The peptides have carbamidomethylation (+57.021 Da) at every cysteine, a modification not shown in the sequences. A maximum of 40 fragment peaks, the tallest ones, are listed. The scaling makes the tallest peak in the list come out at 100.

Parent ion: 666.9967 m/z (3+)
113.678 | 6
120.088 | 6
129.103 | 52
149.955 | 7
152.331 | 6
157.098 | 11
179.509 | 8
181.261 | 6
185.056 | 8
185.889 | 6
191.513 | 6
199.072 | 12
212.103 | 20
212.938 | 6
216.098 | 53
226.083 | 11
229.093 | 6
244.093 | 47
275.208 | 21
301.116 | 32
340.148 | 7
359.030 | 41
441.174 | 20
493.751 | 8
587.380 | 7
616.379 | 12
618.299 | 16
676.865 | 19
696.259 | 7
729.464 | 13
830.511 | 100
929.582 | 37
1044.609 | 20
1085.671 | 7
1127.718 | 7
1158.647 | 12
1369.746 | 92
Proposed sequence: NEGVDDPNNDVTLNNIKK (prob. 0.99)
Modifications: none | Precursor error: +1.4 ppm | Intensity explained: 77% | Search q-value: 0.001 | Source protein: Dynamin N-terminal domain-containing protein (A0A913XXL3) | Position in protein: 627-644 | Species: Exaiptasia diaphana | Observed mass: 1997.968 Da
Ions assigned:
* 275.21 = y2
* 616.38 = y5
* 729.46 = y6
* 830.51 = y7
* 929.58 = y8
* 1044.61 = y9
* 1158.65 = y10
* 1369.75 = y12
* 244.09 = b2
* 301.12 = b3
* 129.10 = y1-H2O
* 676.87 = y12-NH3²⁺
* 226.08 = b2-H2O
* 216.10 = a2
* 157.10 = GV internal
* 212.10 = PN internal
* 229.09 = NN internal
* 441.17 = DPNN internal

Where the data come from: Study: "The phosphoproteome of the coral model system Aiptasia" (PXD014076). Taxon: Exaiptasia diaphana. Experimental condition: material: whole anemones; extract: TiO2 phosphopeptide enrichment after high pH fractionation. Digestion enzyme: trypsin. Processing: isotope clusters collapsed and converted to charge 1; other peaks left as measured.